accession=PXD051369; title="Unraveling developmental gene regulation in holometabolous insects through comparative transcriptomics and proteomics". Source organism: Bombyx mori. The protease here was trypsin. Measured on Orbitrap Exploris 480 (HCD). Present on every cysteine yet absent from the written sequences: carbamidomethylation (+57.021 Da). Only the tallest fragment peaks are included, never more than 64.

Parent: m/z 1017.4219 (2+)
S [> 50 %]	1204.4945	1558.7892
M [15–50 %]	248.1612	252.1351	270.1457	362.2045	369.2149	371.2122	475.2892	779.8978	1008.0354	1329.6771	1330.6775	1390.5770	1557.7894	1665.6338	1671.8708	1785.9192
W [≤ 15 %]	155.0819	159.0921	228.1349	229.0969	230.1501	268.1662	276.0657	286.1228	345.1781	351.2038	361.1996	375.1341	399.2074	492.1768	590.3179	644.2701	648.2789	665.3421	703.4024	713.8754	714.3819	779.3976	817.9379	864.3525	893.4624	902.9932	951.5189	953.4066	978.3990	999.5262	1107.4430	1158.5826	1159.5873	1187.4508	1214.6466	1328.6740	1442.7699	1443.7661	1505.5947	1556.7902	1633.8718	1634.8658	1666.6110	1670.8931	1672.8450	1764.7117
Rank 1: (+42.01)-LNVCDWPENTDRPECS
Confidence: 0.85
Other possibilities: -
Elemental formula: C83H124N24O32S2; Calculated monoisotopic mass: 2032.8255 Da; Precursor mass error: +1.8 ppm; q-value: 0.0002; Observed mass: 2032.829 Da
Assigned peaks: y10 at 1204.4945 | b2 at 270.1457 | y11 at 1390.5770 | y13 at 1665.6338 | b3 at 369.2149 | b2-H2O at 252.1351 | y5 at 648.2789 | y12 at 1505.5947 | b5 at 644.2701 | int VCD at 375.1341 | y8 at 978.3990 | y9 at 1107.4430 | y4 at 492.1768 | y14 at 1764.7117 | y7 at 864.3525 | b3-H2O at 351.2038 | imm. W at 159.0921